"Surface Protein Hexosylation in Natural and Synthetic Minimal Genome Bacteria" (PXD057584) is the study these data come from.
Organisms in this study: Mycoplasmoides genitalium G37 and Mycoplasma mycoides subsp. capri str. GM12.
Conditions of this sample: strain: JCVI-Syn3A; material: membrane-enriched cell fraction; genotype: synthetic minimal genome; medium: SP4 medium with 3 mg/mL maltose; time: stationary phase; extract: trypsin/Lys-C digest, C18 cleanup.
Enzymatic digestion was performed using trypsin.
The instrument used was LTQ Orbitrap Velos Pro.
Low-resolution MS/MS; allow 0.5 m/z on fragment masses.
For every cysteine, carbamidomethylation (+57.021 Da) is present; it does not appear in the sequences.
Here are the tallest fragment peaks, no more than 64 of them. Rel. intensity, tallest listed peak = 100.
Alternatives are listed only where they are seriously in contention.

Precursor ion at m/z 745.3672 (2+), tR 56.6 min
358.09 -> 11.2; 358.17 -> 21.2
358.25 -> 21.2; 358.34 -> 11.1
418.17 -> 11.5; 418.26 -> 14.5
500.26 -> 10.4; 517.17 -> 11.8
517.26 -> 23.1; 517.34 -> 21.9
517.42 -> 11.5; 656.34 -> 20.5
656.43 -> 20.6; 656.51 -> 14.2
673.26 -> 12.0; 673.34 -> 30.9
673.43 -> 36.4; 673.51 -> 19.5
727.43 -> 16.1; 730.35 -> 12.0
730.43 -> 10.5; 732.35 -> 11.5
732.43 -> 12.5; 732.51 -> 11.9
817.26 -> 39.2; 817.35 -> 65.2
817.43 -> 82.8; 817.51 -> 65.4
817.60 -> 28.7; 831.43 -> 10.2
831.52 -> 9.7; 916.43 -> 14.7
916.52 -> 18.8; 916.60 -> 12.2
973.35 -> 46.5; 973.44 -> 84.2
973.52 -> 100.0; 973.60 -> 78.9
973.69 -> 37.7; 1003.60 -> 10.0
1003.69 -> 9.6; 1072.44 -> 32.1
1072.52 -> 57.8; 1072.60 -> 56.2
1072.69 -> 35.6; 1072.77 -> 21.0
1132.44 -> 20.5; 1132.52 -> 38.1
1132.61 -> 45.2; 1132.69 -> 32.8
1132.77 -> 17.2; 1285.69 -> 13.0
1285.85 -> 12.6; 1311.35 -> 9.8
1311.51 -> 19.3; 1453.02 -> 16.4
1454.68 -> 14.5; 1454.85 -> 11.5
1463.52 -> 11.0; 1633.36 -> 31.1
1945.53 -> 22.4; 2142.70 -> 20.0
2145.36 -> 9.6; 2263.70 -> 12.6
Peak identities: {"358.17": "y3 +PNK", "730.35": "y6 +QDE", "817.43": "y7 +S", "916.52": "y8 +V", "973.52": "y9 +G", "1072.52": "y10 +V", "1285.69": "y12 +NV", "418.26": "b4", "517.26": "b5 +V", "673.43": "b7 +GV", "1003.60": "b10 +SQD", "1132.61": "b11 +E", "500.26": "b5-NH3", "656.43": "b7-NH3", "732.43": "a8"}
Best candidate: GFNVVGVSQDEPNK
Est. probability: 0.99
Modifications: none; Matched intensity: 29%; Bonds covered: 8 of 13; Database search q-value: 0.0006; From protein: thioredoxin-dependent peroxiredoxin (TS59_0054, A0AAE2EJN1); Order not fixed by the main ion series: G1-F2, N3-V4, Q9-D10, P12-K14